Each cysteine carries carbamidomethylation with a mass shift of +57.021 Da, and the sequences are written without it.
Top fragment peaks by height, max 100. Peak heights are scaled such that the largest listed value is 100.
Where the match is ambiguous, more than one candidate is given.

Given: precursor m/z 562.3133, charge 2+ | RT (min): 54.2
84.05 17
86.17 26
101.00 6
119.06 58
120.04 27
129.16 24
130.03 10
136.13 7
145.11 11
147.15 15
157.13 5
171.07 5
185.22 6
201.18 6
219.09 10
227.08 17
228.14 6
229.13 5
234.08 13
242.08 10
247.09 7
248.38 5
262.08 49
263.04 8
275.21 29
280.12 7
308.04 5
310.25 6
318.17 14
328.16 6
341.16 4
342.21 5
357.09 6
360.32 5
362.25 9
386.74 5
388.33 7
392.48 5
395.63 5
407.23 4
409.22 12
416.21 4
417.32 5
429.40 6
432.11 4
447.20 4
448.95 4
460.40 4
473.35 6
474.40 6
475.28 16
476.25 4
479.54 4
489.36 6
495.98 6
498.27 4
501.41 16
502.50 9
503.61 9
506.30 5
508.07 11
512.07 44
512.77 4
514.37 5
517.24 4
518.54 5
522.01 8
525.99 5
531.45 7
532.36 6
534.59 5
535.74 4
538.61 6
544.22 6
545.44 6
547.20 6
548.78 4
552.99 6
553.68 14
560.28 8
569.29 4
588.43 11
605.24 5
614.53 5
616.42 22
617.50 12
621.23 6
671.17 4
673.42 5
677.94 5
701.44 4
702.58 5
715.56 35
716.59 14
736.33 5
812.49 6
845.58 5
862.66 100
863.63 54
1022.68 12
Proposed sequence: TCFVDLLKK (confident, 99%)
Chemical formula: C51H86N12O14S | Theoretical neutral mass: 1122.6107 Da | Matched intensity: 47% | Cleavages seen: 8 of 8 | Protein's organism: Toxoplasma gondii | Order not fixed by the main ion series: none
Assigned peaks:
862.66	y7
863.63	y7+i
262.08	b2
512.07	y8^2
715.56	y6
275.21	y2
86.17	Imm-L/I
129.16	y1-18
616.42	y5
501.41	y4
147.15	y1
553.68	precursor-18^2
716.59	y6+i
234.08	a2
1022.68	y8
409.22	b3
617.50	y5+i
388.33	y3
605.24	b5-18
736.33	b6
845.58	y7-17

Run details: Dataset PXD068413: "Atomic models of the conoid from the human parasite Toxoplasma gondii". The sample under study is from Toxoplasma gondii. Digestion was done with trypsin. MS instrument: Orbitrap Eclipse. The fragment scans are low resolution (about ±0.5 m/z).